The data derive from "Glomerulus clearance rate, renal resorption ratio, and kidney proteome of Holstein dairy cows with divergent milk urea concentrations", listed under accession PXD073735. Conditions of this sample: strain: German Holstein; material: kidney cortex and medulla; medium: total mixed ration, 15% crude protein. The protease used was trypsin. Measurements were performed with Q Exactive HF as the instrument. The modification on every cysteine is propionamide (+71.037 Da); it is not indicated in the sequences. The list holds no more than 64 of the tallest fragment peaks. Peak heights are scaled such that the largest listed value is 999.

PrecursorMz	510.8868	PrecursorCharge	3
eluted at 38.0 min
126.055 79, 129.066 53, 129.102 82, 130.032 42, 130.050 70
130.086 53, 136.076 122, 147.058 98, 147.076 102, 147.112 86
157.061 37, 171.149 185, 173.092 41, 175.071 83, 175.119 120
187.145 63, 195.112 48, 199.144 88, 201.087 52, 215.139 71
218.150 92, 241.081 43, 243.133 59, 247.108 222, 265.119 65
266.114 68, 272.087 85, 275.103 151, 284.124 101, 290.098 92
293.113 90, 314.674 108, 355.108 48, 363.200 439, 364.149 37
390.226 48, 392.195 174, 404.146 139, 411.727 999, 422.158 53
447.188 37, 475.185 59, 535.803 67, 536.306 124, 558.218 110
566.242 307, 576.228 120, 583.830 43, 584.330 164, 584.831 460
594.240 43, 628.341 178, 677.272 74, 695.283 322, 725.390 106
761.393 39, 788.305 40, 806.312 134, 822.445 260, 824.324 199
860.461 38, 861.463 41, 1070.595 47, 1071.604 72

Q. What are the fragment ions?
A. y1 147.112, y2 218.150, y3 392.195, y4 566.242, y5 695.283, y6 824.324, b2 293.113, b3 422.158, b5 594.240, y1-H2O 129.102, y1-NH3 130.086, y5-H2O 677.272, y6-H2O 806.312, b2-H2O 275.103, b3-H2O 404.146, b4-H2O 475.185, b5-H2O 576.228, a2 265.119, int. YEA 364.149, imm Y 136.076

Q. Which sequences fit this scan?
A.
#1 EYEATLEECCAK	99%

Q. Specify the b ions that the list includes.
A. b2, b3 and b5.

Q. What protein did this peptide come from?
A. Albumin (ALB, P02769), residues 375 to 386.

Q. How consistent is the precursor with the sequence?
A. Calculation gives m/z 510.8865, hence an error of +0.5 ppm.